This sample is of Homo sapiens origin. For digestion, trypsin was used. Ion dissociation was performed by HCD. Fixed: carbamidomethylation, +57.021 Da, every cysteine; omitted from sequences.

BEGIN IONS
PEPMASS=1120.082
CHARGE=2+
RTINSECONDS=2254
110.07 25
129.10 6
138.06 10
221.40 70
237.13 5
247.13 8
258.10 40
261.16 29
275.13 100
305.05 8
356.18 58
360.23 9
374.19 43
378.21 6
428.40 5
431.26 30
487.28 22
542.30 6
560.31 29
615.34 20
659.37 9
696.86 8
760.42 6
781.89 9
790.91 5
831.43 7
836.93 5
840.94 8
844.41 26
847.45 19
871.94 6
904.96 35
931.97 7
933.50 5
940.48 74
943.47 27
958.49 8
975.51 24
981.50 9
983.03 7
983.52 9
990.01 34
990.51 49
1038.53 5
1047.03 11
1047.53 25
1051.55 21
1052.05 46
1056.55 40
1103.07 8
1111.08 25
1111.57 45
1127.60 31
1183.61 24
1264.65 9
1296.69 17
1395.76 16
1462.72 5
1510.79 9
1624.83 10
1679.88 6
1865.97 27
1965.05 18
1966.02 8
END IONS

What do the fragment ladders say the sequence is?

Precursor m/z 1120.082 at 2+ works out to 2238.149 Da neutral mass.

The y ions, taken from the C-terminus, build up from water plus a proton (19.018):
y2 261.16: +242.14 = a gap consistent with E + L/I, or K + N
y3 360.23: +99.07 = V
y4 431.26: +71.03 = A
y5 560.31: +129.05 = E
y6 659.37: +99.06 = V
y7 760.42: +101.05 = T
y8 847.45: +87.03 = S
y9 975.51: +128.06 = Q
y11 1183.61: +208.10 = a gap consistent with A + H
y12 1296.69: +113.08 = L/I
y13 1395.76: +99.07 = V
y14 1510.79: +115.03 = D
y15 1624.83: +114.04 = N
y17 1865.97: +241.14 = a gap consistent with L/I + Q
y18 1965.05: +99.08 = V
The last y ion falls 274.11 short of MH+, which corresponds to maybe H + H

b ladder, read from the N-terminal end, beginning with a proton (1.007):
b2 275.13: +274.12 = maybe H + H
b3 374.19: +99.06 = V
b4 487.28: +113.09 = L/I
b5 615.34: +128.06 = Q
b7 844.41: +229.07 = a gap consistent with D + N
b8 943.47: +99.06 = V
b9 1056.55: +113.08 = L/I
b10 1127.60: +71.05 = A
b11 1264.65: +137.05 = H

What the steps support is (274.12 Da)VLQNDVLAHQSTVEAV(242.14 Da); they leave the rest open. Each L may be isoleucine.

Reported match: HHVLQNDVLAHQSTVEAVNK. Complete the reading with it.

HH accounts for the 274.12 gap (calc. 274.118).
NK accounts for the 242.14 gap (calc. 242.138).
The peptide's calculated mass is 2238.151 Da.

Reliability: 99%
Interpreted peaks: H immonium at 110.07 | y(1)-H2O at 129.10 | int. HV at 237.13 | a(2) at 247.13 | y(2) at 261.16 | b(2) at 275.13 | b(3)-H2O at 356.18 | y(3) at 360.23 | b(3) at 374.19 | y(4) at 431.26 | b(4) at 487.28 | y(5)-H2O at 542.30 | y(5) at 560.31 | b(5) at 615.34 | y(6) at 659.37 | b(12)^2 at 696.86 | y(7) at 760.42 | b(14)-H2O^2 at 781.89 | b(14)^2 at 790.91 | b(15)-H2O^2 at 831.43 | b(7) at 844.41 | y(8) at 847.45 | b(16)^2 at 904.96 | b(17)-NH3^2 at 931.97 | y(17)^2 at 933.50 | b(17)^2 at 940.48 | b(8) at 943.47 | y(9)-NH3 at 958.49 | y(9) at 975.51 | b(18)-NH3^2 at 981.50 | y(18)^2 at 983.03 | y(18)^2+i at 983.52 | b(18)^2 at 990.01 | b(18)^2+i at 990.51 | b(19)^2 at 1047.03 | b(19)^2+i at 1047.53 | y(19)^2 at 1051.55 | y(19)^2+i at 1052.05 | b(9) at 1056.55 | precursor-H2O^2 at 1111.08 | precursor-NH3^2 at 1111.57 | b(10) at 1127.60 | y(11) at 1183.61 | b(11) at 1264.65 | y(12) at 1296.69 | y(13) at 1395.76 | b(13)-NH3 at 1462.72 | y(14) at 1510.79 | y(15) at 1624.83 | y(17) at 1865.97 | y(18) at 1965.05